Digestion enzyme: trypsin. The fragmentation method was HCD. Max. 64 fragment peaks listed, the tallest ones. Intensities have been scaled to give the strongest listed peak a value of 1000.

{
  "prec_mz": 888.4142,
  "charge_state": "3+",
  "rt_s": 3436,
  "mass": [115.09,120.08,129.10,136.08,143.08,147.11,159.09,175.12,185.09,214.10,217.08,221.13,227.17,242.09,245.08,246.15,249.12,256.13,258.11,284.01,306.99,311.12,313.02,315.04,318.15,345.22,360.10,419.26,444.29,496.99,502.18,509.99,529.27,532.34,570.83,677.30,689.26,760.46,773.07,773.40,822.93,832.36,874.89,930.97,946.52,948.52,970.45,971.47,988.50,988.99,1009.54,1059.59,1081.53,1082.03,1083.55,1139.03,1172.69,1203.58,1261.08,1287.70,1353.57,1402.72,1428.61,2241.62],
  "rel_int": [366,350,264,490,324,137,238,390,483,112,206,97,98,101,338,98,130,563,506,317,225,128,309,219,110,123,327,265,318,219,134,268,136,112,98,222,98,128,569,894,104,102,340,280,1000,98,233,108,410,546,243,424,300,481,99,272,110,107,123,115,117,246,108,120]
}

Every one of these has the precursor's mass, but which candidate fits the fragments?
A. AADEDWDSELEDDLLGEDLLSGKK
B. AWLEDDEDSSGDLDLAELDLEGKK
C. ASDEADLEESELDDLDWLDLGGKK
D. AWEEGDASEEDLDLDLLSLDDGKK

A. b and y ion matches: 19 for A, 1 for B, 1 for C and 3 for D.

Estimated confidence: almost certain
Fragment annotation:
a2: 115.09
y1-H2O: 129.10
b2: 143.08
y1: 147.11
immonium W: 159.09
b3: 258.11
internal DED: 360.10
y4: 419.26
b5: 502.18
y5: 532.34
y7: 760.46
y15++: 822.93
y17++: 930.97
y9: 946.52
y18++: 988.50
y18++ isotope: 988.99
y10: 1059.59
y19++: 1081.53
y19++ isotope: 1082.03
y20++: 1139.03
y11: 1172.69
y21++: 1203.58
y22++: 1261.08
y12: 1287.70
y13: 1402.72